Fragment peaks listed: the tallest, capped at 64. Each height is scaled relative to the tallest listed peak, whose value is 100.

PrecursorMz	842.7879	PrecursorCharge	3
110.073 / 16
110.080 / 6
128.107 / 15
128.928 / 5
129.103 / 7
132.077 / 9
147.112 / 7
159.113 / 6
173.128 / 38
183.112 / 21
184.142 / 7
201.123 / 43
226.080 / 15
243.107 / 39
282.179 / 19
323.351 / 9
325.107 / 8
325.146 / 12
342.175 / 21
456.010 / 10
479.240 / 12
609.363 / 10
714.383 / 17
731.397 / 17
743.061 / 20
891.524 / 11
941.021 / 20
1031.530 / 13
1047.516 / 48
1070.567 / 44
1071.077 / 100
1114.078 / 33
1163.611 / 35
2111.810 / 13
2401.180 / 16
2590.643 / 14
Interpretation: VTVSPYTEIHLKKYQIFSGTSK (prob. 0.60); or none of these (prob. 0.40)
Measured neutral mass: 2525.342 Da
Identified fragments: 147.112 -> y1, 479.240 -> y5, 1070.567 -> y18^2+, 1114.078 -> y19^2+, 743.061 -> y19^3+, 1163.611 -> y20^2+, 201.123 -> b2, 129.103 -> y1-H2O, 183.112 -> b2-H2O, 282.179 -> b3-H2O, 173.128 -> a2, 110.073 -> immonium H, 1071.077 -> y18^2+ M+1

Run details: Sample organism: Homo sapiens. Digestion of the proteins employed trypsin. Fragmentation type: HCD.